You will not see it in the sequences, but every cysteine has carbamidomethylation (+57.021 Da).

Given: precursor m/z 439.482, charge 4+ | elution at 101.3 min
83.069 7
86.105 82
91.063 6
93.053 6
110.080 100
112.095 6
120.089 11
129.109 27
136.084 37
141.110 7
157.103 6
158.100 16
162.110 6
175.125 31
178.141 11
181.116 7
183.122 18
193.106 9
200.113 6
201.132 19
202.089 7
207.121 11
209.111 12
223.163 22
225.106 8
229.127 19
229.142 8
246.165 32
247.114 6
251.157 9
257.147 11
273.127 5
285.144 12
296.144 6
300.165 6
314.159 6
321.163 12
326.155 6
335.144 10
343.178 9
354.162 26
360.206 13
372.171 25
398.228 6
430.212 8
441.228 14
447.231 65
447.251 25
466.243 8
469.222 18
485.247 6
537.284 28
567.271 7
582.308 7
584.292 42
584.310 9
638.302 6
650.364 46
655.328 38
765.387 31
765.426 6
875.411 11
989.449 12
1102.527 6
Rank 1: APSFHIINGYAHSNAR, very likely, 90%
Modifications: none
Elemental formula: C78H115N25O22
Calculated monoisotopic mass: 1753.8649 Da
Share of listed intensity explained: 24%
Backbone bonds with an ion: 7 of 15
Source protein: Elongation factor Ts (tsf, A0AAE7P6B7)
Residues: 148-163
Organism: Helicobacter pylori
Observed mass: 1753.899 Da
Order not fixed by the main ion series: A1-I6, G9-Y10, N14-R16
Explained peaks: 229.127 [y2-NH3] | 343.178 [y3-NH3] | 360.206 [y3] | 430.212 [y4-NH3] | 447.231 [y4] | 469.222 [int(PSFH)] | 485.247 [int(SFHI)] | 567.271 [y5-NH3] | 584.292 [y5] | 638.302 [y6-NH3] | 655.328 [y6] | 875.411 [y8] | 989.449 [y9] | 1102.527 [y10]

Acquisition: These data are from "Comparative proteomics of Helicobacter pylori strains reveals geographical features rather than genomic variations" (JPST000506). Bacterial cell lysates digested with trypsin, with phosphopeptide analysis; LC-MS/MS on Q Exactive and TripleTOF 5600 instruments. Experimental condition: organism: Helicobacter pylori. Protease: trypsin.